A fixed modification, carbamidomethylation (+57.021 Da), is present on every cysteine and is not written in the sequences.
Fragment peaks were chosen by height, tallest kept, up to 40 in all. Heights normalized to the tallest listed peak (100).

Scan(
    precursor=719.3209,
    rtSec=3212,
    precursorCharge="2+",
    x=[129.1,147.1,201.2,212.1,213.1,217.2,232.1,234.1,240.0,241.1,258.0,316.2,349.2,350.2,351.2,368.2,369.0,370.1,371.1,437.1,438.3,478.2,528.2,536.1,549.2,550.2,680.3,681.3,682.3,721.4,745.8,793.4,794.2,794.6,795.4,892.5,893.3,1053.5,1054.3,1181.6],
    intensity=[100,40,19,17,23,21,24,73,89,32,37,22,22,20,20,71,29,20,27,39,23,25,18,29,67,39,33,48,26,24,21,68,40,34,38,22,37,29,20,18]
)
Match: EQQCVIMAEN[+0.9840]SK
Match confidence: 0.99
Other possibilities: none in contention
Share of listed intensity explained: 49%; Bonds covered: 9 of 11; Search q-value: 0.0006; From protein: Plasminogen (Plg, P20918); Organism: Mus musculus; Measured neutral mass: 1436.627 Da
Interpreted peaks:
  129.1 y1-H2O
  147.1 y1
  217.2 y2-NH3
  234.1 y2
  240.0 b2-H2O
  258.0 b2
  349.2 y3
  368.2 b3-H2O
  478.2 y4
  528.2 b4-H2O
  549.2 y5
  680.3 y6
  793.4 y7
  892.5 y8

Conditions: Species sampled: Mus musculus. Digest: trypsin. Low-resolution MS/MS; allow 0.5 m/z on fragment masses.